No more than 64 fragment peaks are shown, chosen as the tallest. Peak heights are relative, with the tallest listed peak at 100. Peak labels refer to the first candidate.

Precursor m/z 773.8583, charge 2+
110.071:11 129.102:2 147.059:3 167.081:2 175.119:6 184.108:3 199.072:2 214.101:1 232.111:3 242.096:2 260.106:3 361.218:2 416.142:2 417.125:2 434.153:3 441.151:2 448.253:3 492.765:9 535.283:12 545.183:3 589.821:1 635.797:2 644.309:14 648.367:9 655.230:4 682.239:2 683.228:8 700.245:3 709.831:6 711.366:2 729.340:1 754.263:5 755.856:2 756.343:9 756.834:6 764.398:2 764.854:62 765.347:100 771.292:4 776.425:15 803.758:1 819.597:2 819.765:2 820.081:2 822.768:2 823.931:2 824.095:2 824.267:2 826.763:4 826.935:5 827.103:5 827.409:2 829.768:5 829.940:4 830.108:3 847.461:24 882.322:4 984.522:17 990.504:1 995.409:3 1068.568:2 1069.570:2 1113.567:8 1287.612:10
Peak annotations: 175.119 = y1 +R; 361.218 = y3 +SV; 448.253 = y4 +S; 535.283 = y5 +S; 648.367 = y6 +L; 776.425 = y7 +Q; 847.461 = y8 +A; 984.522 = y9 +H; 492.765 = y9(2+); 1113.567 = y10 +E; 1287.612 = y11 +C[Propionamide]; 644.309 = y11(2+); 709.831 = y12(2+) +M; 260.106 = b2 +QM; 434.153 = b3 +C[Propionamide]; 771.292 = b6 +EHA; 635.797 = y11-NH3(2+); 242.096 = b2-H2O; 416.142 = b3-H2O; 417.125 = b3-NH3; 545.183 = b4-H2O; 682.239 = b5-H2O; 683.228 = b5-NH3; 754.263 = b6-NH3; 882.322 = b7-NH3; 995.409 = b8-NH3; 232.111 = a2; 764.854 = precursor-H2O(2+); 765.347 = precursor-NH3(2+); 110.071 = Imm-H
Possible sequences:
#1 QMC[Propionamide]EHAQLSSSVR (highly likely)
Calculated monoisotopic mass: 1545.7028 Da
Error: -0.5 ppm
Intensity explained: 79%
Bond coverage: 11 of 12
Protein: Transcriptional regulator MraZ (mraZ, B2UPK9)
Observed mass: 1545.702 Da
Stretches of unproven order: S11-V12

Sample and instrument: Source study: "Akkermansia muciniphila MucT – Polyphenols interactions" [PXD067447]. Organism(s): Akkermansia muciniphila ATCC BAA-835. Experimental condition: strain: MucT (ATCC BAA-835); material: cells; medium: basal medium; treatment: vehicle control; time: 21 h. The digestion used trypsin. Acquisition details: instrument Orbitrap Exploris 480, fragmentation HCD.